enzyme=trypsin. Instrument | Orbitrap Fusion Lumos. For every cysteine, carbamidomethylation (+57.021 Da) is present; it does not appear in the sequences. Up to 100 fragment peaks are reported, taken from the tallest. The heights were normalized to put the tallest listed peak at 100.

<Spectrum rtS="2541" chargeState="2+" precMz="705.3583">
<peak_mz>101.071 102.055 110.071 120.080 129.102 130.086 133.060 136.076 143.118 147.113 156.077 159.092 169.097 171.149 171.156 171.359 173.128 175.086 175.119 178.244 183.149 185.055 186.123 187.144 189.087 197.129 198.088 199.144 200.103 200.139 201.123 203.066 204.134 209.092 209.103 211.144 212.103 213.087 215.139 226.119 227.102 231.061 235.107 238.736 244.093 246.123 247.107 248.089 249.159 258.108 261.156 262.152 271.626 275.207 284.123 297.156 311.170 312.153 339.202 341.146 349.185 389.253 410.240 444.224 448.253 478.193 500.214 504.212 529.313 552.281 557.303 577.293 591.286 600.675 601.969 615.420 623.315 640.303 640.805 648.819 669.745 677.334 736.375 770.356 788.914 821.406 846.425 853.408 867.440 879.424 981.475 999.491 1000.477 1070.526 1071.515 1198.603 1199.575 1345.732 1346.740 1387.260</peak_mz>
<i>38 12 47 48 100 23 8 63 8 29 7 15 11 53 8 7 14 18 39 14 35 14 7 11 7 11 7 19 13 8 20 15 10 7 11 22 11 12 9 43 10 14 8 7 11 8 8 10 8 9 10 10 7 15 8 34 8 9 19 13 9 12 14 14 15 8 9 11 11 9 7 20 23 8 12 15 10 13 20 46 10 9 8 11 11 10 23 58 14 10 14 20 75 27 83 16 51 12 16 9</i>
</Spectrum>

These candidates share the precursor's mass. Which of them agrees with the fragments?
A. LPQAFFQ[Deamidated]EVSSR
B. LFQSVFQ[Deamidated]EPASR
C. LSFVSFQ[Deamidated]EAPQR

Selected: A, LPQAFFQ[Deamidated]EVSSR. Number of matched b and y ions: 14 for A, 4 for B and 3 for C.

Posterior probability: 0.98
Fragment matches: 101.071 -> immonium Q, 102.055 -> immonium E, 120.080 -> immonium F, 175.119 -> y1, 183.149 -> a2, 211.144 -> b2, 262.152 -> y2, 297.156 -> internal-PQA, 339.202 -> b3, 349.185 -> y3, 410.240 -> b4, 444.224 -> internal-PQAF, 448.253 -> y4, 529.313 -> a5, 557.303 -> b5, 577.293 -> y5, 591.286 -> y10-18^2, 640.303 -> y11-17^2, 640.805 -> y11-17^2 iso1, 648.819 -> y11^2, 853.408 -> y7, 1000.477 -> y8, 1071.515 -> y9, 1199.575 -> y10